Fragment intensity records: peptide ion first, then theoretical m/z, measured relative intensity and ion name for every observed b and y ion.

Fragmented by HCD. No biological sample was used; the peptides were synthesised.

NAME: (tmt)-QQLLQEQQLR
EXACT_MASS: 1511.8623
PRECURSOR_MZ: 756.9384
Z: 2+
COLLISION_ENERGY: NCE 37
m/z, Relative intensity, label
175.1190, 78.0, y1
288.2030, 14.0, y2
358.2288, 85.0, b1
416.2616, 13.0, y3
486.2874, 100.0, b2
544.3202, 48.0, y4
599.3714, 95.0, b3
673.3628, 14.0, y5
712.4555, 77.0, b4
801.4213, 22.0, y6
840.5141, 46.0, b5
914.5054, 33.0, y7
969.5566, 33.0, b6
1027.5895, 27.0, y8
1097.6152, 16.0, b7
1155.6481, 35.0, y9
1225.6738, 7.0, b8
$$$$

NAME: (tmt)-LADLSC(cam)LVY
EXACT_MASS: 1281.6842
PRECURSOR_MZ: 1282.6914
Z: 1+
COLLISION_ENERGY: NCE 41
m/z, Relative intensity, label
343.2543, 27.0, b1
414.2914, 16.0, b2
529.3184, 100.0, b3
642.4024, 16.0, b4
729.4344, 14.0, b5
889.4651, 6.0, b6
$$$$

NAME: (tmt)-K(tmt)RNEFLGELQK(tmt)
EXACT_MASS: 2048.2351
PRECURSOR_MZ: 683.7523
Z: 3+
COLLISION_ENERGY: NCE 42
m/z, Relative intensity, label
372.2682, 8.0, b2 2+
376.2757, 100.0, y1
429.2897, 7.0, b3 2+
493.8110, 31.0, b4 2+
504.3343, 30.0, y2
567.3452, 16.0, b5 2+
587.4281, 10.0, b1
617.4184, 22.0, y3
623.8873, 5.0, b6 2+
652.3979, 21.0, b7 2+
716.9193, 40.0, b8 2+
731.9144, 8.0, y10 2+
746.4610, 14.0, y4
773.4613, 11.0, b9 2+
803.4824, 29.0, y5
837.4906, 13.0, b10 2+
916.5665, 17.0, y6
986.6147, 5.0, b4
1063.6349, 5.0, y7
1432.8313, 9.0, b8
$$$$

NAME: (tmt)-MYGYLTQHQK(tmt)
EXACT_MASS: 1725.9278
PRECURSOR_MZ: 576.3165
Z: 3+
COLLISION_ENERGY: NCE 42
m/z, Relative intensity, label
321.2003, 22.0, y3 2+
361.2107, 36.0, b1
376.2757, 92.0, y1
504.3343, 96.0, y2
524.2740, 24.0, b2
581.2955, 99.0, b3
602.3378, 3.0, y8 2+
641.3932, 34.0, y3
744.3588, 100.0, b4
769.4518, 4.0, y4
857.4429, 31.0, b5
870.4995, 6.0, y5
958.4905, 12.0, b6
1086.5492, 6.0, b7
$$$$

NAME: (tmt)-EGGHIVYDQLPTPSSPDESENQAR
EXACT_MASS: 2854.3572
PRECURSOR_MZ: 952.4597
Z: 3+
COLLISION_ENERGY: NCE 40
m/z, Relative intensity, label
175.1190, 11.0, y1
246.1561, 3.0, y2
305.6609, 72.0, b4 2+
359.2128, 6.0, b1
362.2030, 33.0, b5 2+
374.2146, 2.0, y3
411.7372, 15.0, b6 2+
416.2343, 4.0, b2
473.2557, 32.0, b3
488.2576, 10.0, y4
493.2689, 2.0, b7 2+
523.2309, 1.0, y9 2+
550.7823, 9.0, b8 2+
610.3146, 100.0, b4
614.8116, 1.0, b9 2+
617.3002, 2.0, y5
704.3322, 11.0, y6
723.3987, 27.0, b5
822.4671, 14.0, b6
833.3748, 19.0, y7
948.4017, 4.0, y8
985.5305, 2.0, b7
1045.4545, 12.0, y9
1100.5574, 9.0, b8
1132.4866, 4.0, y10
1219.5186, 4.0, y11
1228.6160, 3.0, b9
1316.5713, 9.0, y12
1514.6718, 7.0, y14
$$$$

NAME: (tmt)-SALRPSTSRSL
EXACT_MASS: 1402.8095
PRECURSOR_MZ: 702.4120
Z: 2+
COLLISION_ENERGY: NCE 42
m/z, Relative intensity, label
132.1019, 7.8, y1
219.1339, 18.8, y2
317.2022, 50.0, b1
375.2350, 9.4, y3
388.2393, 76.6, b2
462.2671, 9.4, y4
501.3234, 51.6, b3
508.7960, 7.8, y9 2+
515.2982, 12.5, b8 2+
544.3146, 10.9, y10 2+
563.3148, 20.3, y5
593.3487, 100.0, b9 2+
636.8647, 87.5, b10 2+
657.4245, 31.2, b4
747.3995, 93.8, y7
1029.5890, 7.8, b8
$$$$

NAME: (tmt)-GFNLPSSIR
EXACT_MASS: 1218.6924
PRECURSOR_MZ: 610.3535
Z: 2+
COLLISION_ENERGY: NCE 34
m/z, Relative intensity, label
175.1190, 75.0, y1
287.1917, 16.0, b1
288.2030, 8.0, y2
375.2350, 4.0, y3
434.2601, 11.0, b2
462.2671, 3.0, y4
548.3030, 54.0, b3
559.3198, 32.0, y5
661.3871, 100.0, b4
672.4039, 13.0, y6
786.4468, 13.0, y7
845.4719, 16.0, b6
932.5039, 31.0, b7
933.5153, 21.0, y8
1045.5880, 18.0, b8
$$$$

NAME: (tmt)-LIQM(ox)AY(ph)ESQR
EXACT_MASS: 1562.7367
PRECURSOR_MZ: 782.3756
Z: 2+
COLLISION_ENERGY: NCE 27
m/z, Relative intensity, label
175.1190, 57.0, y1
303.1775, 18.0, y2
343.2543, 100.0, b1
390.2096, 48.0, y3
456.3383, 77.0, b2
519.2521, 6.0, y4
584.3969, 35.0, b3
731.4323, 11.0, b4
762.2818, 7.0, y5
802.4694, 9.0, b5
833.3189, 16.0, y6
980.3543, 11.0, y7
1108.4128, 5.0, y8
1174.5416, 10.0, b7
1221.4969, 16.0, y9
1389.6323, 8.0, b9
$$$$

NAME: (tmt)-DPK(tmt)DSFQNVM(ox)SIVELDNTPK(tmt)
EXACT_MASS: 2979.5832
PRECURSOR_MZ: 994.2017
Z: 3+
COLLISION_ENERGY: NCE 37
m/z, Relative intensity, label
345.1971, 40.0, b1
376.2757, 21.0, y1
457.7710, 36.0, b4 2+
473.3285, 100.0, y2
501.2870, 5.0, b5 2+
574.3762, 11.0, y3
574.8212, 6.0, b6 2+
638.8505, 21.0, b7 2+
688.4191, 26.0, y4
695.8720, 54.0, b8 2+
745.4062, 33.0, b9 2+
803.4460, 20.0, y5
818.9239, 12.0, b10 2+
862.4399, 15.0, b11 2+
914.5347, 11.0, b4
916.5301, 17.0, y6
918.9819, 6.0, b12 2+
1001.5668, 5.0, b5
1045.5728, 13.0, y7
1144.6411, 12.0, y8
1390.7367, 3.0, b8
$$$$

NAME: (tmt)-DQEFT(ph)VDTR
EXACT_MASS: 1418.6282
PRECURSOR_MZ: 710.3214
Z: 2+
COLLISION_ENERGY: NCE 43
m/z, Relative intensity, label
175.1190, 27.0, y1
276.1666, 100.0, y2
345.1971, 22.0, b1
391.1936, 2.0, y3
473.2557, 12.0, b2
490.2620, 2.0, y4
602.2983, 22.0, b3
749.3668, 5.0, b4
$$$$

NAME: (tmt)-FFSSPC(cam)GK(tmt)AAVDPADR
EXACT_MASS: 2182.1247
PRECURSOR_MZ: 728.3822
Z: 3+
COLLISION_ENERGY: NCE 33
m/z, Relative intensity, label
175.1190, 20.0, y1
377.2386, 7.0, b1
458.2358, 100.0, y4
524.3070, 3.0, b2
611.3391, 2.0, b3
685.3705, 4.0, b8 2+
698.3711, 5.0, b4
720.8891, 4.0, b9 2+
743.3877, 3.0, y12 2+
756.4077, 5.0, b10 2+
805.9419, 4.0, b11 2+
830.4197, 2.0, y14 2+
863.4554, 62.0, b12 2+
903.9539, 2.0, y15 2+
1005.0138, 3.0, b15 2+
$$$$

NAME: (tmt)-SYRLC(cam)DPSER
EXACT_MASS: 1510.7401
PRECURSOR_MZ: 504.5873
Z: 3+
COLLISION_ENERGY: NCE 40
m/z, Relative intensity, label
175.1190, 54.0, y1
244.6268, 3.0, y4 2+
304.1616, 3.0, y2
317.2022, 9.0, b1
318.6870, 10.0, b3 2+
375.2290, 1.0, b4 2+
391.1936, 6.0, y3
455.2443, 7.0, b5 2+
480.2656, 11.0, b2
488.2463, 100.0, y4
512.7578, 63.0, b6 2+
561.2842, 2.0, b7 2+
604.8002, 4.0, b8 2+
669.3215, 4.0, b9 2+
763.3040, 6.0, y6
876.3880, 4.0, y7
1024.5083, 1.0, b6
$$$$